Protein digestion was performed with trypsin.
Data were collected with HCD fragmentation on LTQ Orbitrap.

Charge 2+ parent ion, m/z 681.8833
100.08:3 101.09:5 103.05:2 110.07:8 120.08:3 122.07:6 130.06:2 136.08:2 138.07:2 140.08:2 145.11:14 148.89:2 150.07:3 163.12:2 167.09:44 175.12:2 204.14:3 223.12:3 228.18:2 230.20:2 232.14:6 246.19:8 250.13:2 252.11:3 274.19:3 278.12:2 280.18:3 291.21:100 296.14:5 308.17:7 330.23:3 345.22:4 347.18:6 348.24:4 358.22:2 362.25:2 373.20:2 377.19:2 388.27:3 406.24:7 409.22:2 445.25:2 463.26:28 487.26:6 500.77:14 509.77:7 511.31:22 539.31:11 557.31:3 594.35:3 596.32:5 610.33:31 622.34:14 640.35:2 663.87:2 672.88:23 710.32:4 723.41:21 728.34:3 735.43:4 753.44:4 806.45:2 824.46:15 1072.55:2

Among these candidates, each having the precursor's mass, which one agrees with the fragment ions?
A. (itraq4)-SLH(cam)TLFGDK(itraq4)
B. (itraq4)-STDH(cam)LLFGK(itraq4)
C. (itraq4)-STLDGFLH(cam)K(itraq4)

Option A.

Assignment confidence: 90%
Identified fragments: 110.07 (immonium H), 120.08 (immonium F), 145.11 (whole tag), 204.14 (a1), 232.14 (b1), 274.19 (y1-NH3), 278.12 (internal H(cam)T-H2O), 280.18 (internal LH(cam)-CO), 291.21 (y1), 296.14 (internal H(cam)T), 308.17 (internal LH(cam)), 345.22 (b2), 406.24 (y2), 409.22 (internal LH(cam)T), 445.25 (y3-H2O), 463.26 (y3), 500.77 (y7-H2O(2+)), 509.77 (y7(2+)), 511.31 (a3), 539.31 (b3), 557.31 (y8-H2O(2+)), 610.33 (y4), 622.34 (b4-H2O), 640.35 (b4), 672.88 (p-H2O(2+)), 723.41 (y5), 735.43 (b5-H2O), 753.44 (b5), 806.45 (y6-H2O), 824.46 (y6), 1072.55 (b8)